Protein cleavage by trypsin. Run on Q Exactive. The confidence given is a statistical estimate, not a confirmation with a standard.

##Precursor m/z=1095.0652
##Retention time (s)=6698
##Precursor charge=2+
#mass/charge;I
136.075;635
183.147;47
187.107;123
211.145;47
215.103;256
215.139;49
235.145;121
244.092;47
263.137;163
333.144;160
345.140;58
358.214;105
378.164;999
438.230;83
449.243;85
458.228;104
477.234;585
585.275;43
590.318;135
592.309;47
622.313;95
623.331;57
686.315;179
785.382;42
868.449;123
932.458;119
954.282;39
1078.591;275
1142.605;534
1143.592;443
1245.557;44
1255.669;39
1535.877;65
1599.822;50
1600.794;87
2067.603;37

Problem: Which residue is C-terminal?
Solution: Lysine (K)

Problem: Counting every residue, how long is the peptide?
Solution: Peptide length = 18 residues.

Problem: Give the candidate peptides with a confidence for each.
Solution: DVYVITDQIPIFVTM[+15.9949]YQK (prob. 0.99)

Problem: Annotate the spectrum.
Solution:
ion	m/z
b3	378.164
immonium Y	136.075
b4	477.234
y9	1142.605
y9-CH4SO	1078.591
b2	215.103
y5	686.315
internal VY	263.137
b5	590.318
a2	187.107
internal VY-CO	235.145
y7	932.458
internal PIF	358.214
a4	449.243
y3	438.230
internal TDQ	345.140
y13	1599.822
internal IT	215.139
internal DQ	244.092
internal IP-CO	183.147
internal IP	211.145
y4	585.275
y6	785.382
y10	1255.669